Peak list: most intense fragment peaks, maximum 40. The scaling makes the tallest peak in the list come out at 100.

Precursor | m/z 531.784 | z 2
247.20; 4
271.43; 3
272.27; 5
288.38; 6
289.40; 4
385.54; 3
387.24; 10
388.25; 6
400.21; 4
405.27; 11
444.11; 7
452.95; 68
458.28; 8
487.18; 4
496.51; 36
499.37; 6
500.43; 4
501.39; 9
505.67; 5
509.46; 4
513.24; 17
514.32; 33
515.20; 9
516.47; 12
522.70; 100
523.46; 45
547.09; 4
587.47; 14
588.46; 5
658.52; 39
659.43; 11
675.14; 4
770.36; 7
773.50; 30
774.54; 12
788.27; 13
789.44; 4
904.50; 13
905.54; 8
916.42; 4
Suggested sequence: ASMDAAQLKK
Confidence: 0.99
Molecular formula: C44H79N13O15S
Monoisotopic mass: 1061.5539 Da
Cleavages seen: 9 of 9
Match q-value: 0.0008
Residues whose order the peaks leave open: none
Assigned peaks:
ion	m/z
b3-H2O	272.27
b4-H2O	387.24
b4	405.27
y8++	452.95
b5-H2O	458.28
y9++	496.51
y4-NH3	499.37
y4	516.47
p-H2O++	522.70
b6	547.09
y5	587.47
y5 isotope	588.46
y6	658.52
y6 isotope	659.43
b7	675.14
b8-H2O	770.36
y7	773.50
y7 isotope	774.54
b8	788.27
b8 isotope	789.44
y8	904.50
y8 isotope	905.54
b9	916.42

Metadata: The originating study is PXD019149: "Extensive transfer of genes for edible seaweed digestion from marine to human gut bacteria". The sample derives from Bacteroides thetaiotaomicron. Conditions of this sample: strain: 3731. Digestion protease: trypsin. Spectra were acquired by CID fragmentation; the instrument was LTQ Orbitrap Classic. MS2 resolution: low (0.5 m/z tolerance).